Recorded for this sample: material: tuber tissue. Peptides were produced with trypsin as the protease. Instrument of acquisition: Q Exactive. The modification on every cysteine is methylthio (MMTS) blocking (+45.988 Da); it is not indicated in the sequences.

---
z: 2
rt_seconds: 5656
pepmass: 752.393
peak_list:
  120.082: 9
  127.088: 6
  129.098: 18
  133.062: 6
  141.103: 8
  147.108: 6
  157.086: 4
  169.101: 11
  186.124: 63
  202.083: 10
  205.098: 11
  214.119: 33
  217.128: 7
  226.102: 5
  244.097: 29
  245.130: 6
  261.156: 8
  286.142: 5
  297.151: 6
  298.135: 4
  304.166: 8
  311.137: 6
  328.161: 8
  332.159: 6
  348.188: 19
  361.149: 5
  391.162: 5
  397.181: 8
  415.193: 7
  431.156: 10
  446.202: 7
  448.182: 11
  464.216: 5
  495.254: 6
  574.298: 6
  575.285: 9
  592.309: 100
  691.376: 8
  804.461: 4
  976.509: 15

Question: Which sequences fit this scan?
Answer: NVNSLGDLVPFSNK
Estimated confidence: 0.99

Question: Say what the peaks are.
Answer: 120.08 (F immonium); 186.12 (a2+); 202.08 (int NS); 214.12 (b2+); 245.13 (int PF); 261.16 (y2+); 286.14 (int LGD); 311.14 (b3-NH3+); 328.16 (b3+); 332.16 (int PFS); 348.19 (y3+); 397.18 (b4-H2O+); 415.19 (b4+); 446.20 (int PFSN); 495.25 (y4+); 574.30 (y5-H2O+); 575.29 (y5-NH3+); 592.31 (y5+); 691.38 (y6+); 804.46 (y7+); 976.51 (y9+)